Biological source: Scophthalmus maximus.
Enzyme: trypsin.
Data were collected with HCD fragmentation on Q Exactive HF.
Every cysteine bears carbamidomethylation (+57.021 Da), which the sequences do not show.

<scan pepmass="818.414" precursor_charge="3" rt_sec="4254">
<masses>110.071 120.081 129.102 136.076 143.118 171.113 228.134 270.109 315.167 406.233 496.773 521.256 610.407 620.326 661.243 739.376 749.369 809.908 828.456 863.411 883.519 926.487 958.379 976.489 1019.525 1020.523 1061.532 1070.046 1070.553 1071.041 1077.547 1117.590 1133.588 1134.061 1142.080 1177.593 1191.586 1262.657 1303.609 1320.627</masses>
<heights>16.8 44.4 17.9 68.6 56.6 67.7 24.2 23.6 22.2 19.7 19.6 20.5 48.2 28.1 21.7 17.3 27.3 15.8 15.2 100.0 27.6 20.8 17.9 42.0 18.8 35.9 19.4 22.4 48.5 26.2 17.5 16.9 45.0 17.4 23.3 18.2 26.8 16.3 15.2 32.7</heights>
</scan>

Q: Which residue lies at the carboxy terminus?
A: Lysine, K.

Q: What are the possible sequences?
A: VAGSPLMHNLIENTLNEVDSATK
Confidence: firm

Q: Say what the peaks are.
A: 110.071 (imm H); 129.102 (y1-H2O+); 143.118 (a2+); 171.113 (b2+); 228.134 (b3+); 315.167 (b4+); 406.233 (y4+); 521.256 (y5+); 620.326 (y6+); 739.376 (b14++); 749.369 (y7+); 863.411 (y8+); 976.489 (y9+); 1020.523 (b10+); 1061.532 (y19-NH3++); 1070.046 (y19++); 1070.553 (y19++ M+1); 1077.547 (y10+); 1142.080 (y21++); 1177.593 (y22++); 1191.586 (y11+); 1262.657 (b12+); 1303.609 (y12-NH3+); 1320.627 (y12+)

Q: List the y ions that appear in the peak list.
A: y4, y5, y6, y7, y8, y9, y10, y11, y12, y19, y21 and y22.